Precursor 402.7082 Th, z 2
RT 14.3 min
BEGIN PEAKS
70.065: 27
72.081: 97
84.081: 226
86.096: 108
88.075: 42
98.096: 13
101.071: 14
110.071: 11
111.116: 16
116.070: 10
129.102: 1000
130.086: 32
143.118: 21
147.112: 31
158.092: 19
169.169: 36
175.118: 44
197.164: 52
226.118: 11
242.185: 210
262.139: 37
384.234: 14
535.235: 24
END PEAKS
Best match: [+57.0215]-VLSGEDK
Match probability: 0.55
Other contenders: another sequence or form (0.45)
Observed mass: 803.402 Da
Marked peaks: 72.081 is imm. V; 84.081 is imm. K-NH3; 86.096 is imm. L/I; 129.102 is a1; 130.086 is y1-NH3; 147.112 is y1; 242.185 is a2; 262.139 is y2; 535.235 is y5

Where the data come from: Digested with trypsin. The method of fragmentation was HCD.